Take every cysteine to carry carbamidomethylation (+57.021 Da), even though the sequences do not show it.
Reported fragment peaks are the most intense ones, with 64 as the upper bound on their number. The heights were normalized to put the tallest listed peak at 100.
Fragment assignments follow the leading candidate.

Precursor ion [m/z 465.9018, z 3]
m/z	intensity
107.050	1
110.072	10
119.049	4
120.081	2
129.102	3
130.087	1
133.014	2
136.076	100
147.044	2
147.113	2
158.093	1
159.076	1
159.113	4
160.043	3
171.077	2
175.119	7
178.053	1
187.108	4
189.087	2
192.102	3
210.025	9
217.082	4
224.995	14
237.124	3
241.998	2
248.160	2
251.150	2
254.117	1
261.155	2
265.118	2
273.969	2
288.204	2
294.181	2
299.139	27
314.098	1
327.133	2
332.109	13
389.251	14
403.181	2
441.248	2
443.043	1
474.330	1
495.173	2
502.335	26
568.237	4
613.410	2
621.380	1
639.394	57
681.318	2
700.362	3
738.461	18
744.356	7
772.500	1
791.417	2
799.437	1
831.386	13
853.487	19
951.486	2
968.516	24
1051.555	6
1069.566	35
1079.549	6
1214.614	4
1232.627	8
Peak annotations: 175.119 [y1], 288.204 [y2], 389.251 [y3], 502.335 [y4], 639.394 [y5], 738.461 [y6], 853.487 [y7], 968.516 [y8], 1069.566 [y9], 1232.627 [y10], 327.133 [b2], 158.093 [y1-NH3], 621.380 [y5-H2O], 951.486 [y8-NH3], 1051.555 [y9-H2O], 1214.614 [y10-H2O], 299.139 [a2], 189.087 [int(TD-CO)], 217.082 [int(TD)], 237.124 [int(YT-CO)], 251.150 [int(HL)], 265.118 [int(YT)], 314.098 [int(TDD-H2O)], 332.109 [int(TDD)], 495.173 [int(YTDD)], 110.072 [imm. H], 136.076 [imm. Y]
Peptide: YYTDDVHLTIR - secure
PTMs: none
Mass error: +0.4 ppm
Share of listed intensity explained: 77%
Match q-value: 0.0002
Organism: Acanthamoeba castellanii

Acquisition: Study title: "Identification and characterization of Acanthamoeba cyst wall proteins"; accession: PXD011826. Taxon: Acanthamoeba castellanii str. Neff. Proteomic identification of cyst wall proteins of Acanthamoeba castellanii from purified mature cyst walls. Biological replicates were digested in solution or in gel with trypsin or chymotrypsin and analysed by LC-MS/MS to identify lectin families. Recorded for this sample: strain: Neff; material: purified mature cyst walls. Protease used: trypsin.